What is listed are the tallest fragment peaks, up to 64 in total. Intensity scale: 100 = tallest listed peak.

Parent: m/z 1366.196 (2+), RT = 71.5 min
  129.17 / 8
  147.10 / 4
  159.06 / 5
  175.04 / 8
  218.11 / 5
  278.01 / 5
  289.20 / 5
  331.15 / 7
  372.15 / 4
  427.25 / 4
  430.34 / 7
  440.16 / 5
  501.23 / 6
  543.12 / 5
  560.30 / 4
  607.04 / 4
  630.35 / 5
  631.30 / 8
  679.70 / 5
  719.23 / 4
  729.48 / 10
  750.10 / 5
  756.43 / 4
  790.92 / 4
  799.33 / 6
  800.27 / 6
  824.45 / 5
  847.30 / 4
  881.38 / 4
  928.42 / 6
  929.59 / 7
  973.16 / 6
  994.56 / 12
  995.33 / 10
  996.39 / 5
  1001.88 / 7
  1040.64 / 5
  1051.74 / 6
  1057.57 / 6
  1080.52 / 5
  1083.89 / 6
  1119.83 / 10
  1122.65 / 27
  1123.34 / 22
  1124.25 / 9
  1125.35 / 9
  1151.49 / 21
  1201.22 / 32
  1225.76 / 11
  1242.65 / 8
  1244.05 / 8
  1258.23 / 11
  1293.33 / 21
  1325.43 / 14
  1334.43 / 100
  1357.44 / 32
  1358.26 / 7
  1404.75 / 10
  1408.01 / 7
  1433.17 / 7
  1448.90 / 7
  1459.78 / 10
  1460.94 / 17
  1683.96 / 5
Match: NKELM(+15.99)DNMRNVALEEQAVEAVLAK [0.70] / NKELMDNM(+15.99)RNVALEEQAVEAVLAK [0.30]
Too few site-determining ions to place the modification firmly.
Measured neutral mass: 2730.377 Da
Fragment ions (first sequence): 1201.22 = b21 2+ | 1357.44 = parent-H2O 2+ | 1293.33 = b23 2+ | 1151.49 = b20 2+ | 729.48 = y7 | 1404.75 = a12 | 129.17 = y1-H2O | 430.34 = y4 | 331.15 = y3 | 928.42 = y9 | 501.23 = y5 | 1057.57 = y10 | 1040.64 = y10-NH3 | 630.35 = y6 | 218.11 = y2 | 372.15 = b3 | 147.10 = y1 | 719.23 = a6

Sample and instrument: Peptides were generated by digestion with trypsin. The measurements used Orbitrap Fusion as the mass spectrometer and HCD for fragmentation. Fragments were measured at unit resolution, so match them within 0.5 m/z.